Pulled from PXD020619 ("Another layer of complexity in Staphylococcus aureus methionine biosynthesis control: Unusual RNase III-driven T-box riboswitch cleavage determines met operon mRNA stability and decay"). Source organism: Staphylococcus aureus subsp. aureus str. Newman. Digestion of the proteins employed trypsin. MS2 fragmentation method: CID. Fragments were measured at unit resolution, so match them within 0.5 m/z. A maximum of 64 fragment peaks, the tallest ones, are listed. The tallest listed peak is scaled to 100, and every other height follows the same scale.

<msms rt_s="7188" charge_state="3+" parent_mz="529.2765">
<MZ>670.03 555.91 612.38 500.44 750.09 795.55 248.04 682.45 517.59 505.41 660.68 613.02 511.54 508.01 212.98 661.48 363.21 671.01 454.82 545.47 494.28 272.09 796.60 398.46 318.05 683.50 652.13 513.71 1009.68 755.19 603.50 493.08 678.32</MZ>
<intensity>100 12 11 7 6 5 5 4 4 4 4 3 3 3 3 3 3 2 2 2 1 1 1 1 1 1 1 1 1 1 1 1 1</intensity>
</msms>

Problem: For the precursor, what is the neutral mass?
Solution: M = (m/z − 1.00728) × 3 = 1584.808 Da.

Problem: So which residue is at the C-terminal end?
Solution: It is lysine (K).

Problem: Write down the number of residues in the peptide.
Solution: A total of 13 residues.

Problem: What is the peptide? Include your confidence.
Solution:
* SC(+57.02)DLTTILHNLYK(+8.01) (99%)

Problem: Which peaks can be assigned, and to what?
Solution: 670.03 [y(11)(2+)]; 555.91 [y(9)(2+)]; 612.38 [y(10)(2+)]; 500.44 [y(12)(3+)]; 750.09 [y(12)(2+)]; 795.55 [y(6)]; 248.04 [b(2)]; 682.45 [y(5)]; 505.41 [y(8)(2+)]; 363.21 [b(3)]; 796.60 [y(6) 13C]; 683.50 [y(5) 13C]; 1009.68 [y(8)]; 678.32 [b(6)]

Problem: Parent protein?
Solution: Riboflavin biosynthesis protein RibD (ribD, A0A0H3K8V2), residues 257 to 269.

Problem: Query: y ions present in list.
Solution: y5, y6, y8, y9, y10, y11 and y12.

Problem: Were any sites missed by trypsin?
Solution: Missed cleavages: none.